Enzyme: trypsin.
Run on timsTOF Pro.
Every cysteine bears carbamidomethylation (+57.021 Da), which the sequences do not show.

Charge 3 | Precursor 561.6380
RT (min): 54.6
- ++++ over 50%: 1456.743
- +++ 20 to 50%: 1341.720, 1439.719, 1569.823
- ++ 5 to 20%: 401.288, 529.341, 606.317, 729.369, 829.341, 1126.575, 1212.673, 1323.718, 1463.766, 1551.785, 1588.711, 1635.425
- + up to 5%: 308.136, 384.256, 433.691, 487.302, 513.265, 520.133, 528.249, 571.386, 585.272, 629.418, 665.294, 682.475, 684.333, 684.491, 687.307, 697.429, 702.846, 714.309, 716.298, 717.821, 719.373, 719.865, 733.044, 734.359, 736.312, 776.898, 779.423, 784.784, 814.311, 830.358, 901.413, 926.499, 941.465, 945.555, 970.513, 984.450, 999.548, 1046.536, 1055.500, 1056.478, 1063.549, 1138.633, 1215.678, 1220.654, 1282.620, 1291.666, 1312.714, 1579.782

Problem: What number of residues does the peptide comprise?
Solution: It contains 16 residues.

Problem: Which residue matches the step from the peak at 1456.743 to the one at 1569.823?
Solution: Peak-to-peak difference 113.080; matches leucine or isoleucine (L/I), residue mass 113.084.

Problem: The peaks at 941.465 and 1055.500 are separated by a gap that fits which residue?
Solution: The interval measures 114.035 and matches asparagine (N), residue mass 114.043.

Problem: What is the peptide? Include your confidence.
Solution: LLDEGRAGENVGALLR
Posterior probability: 99%

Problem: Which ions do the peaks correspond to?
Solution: 384.256: y3-NH3, 401.288: y3, 528.249: b10^2+, 529.341: y5, 719.865: y14-H2O^2+, 776.898: y15-NH3^2+, 941.465: b9, 999.548: y10, 1055.500: b10, 1138.633: y11-NH3, 1212.673: y12, 1282.620: b13, 1323.718: y13-H2O, 1341.720: y13, 1439.719: y14-NH3, 1456.743: y14, 1551.785: y15-H2O, 1569.823: y15

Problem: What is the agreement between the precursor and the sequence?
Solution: The calculated value is m/z 561.6443, and the resulting error is -11.3 ppm.